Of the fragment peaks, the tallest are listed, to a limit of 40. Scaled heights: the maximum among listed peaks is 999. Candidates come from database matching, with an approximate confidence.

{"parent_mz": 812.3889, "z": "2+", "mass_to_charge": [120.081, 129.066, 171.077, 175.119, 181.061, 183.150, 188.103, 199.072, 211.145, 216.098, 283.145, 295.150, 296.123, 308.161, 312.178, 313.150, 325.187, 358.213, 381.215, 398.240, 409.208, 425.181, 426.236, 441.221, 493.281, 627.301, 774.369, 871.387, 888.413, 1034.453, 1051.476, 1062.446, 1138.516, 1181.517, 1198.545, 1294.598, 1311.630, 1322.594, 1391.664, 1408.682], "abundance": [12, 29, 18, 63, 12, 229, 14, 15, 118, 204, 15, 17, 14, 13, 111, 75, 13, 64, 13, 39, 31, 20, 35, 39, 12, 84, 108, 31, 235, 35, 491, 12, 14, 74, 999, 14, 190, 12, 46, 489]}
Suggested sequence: TNPIFYNFWEHR [99%]
Mods: none | Precursor error: +0.1 ppm | Intensity explained: 96% | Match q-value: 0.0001 | Residues the ladder does not order: T1-N2
Interpreted peaks: immonium F 120.081 | y1 175.119 | internal PI-CO 183.150 | a2 188.103 | b2-NH3 199.072 | internal PI 211.145 | b2 216.098 | y2-NH3 295.150 | b3-NH3 296.123 | y2 312.178 | b3 313.150 | internal NPI 325.187 | internal PIF 358.213 | a4 398.240 | b4-NH3 409.208 | internal FYN 425.181 | b4 426.236 | y3 441.221 | y4 627.301 | y5 774.369 | y6-NH3 871.387 | y6 888.413 | y7-NH3 1034.453 | y7 1051.476 | y8-NH3 1181.517 | y8 1198.545 | b10-H2O 1294.598 | y9 1311.630 | y10-NH3 1391.664 | y10 1408.682

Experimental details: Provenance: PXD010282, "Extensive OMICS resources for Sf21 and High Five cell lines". Organisms in this study: Spodoptera frugiperda and Trichoplusia ni. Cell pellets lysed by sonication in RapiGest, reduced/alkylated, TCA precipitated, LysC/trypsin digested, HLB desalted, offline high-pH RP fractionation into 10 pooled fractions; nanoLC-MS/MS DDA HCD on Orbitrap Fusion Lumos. Sample details: strain: High Five; material: cells; extract: tryptic peptides, high pH reversed-phase prefractionated; method: MaxQuant Andromeda peak list, HCD FTMS. Digestion of the proteins employed trypsin. The peak lists were processed by MaxQuant, which moves fragments of known charge to their 1+ m/z.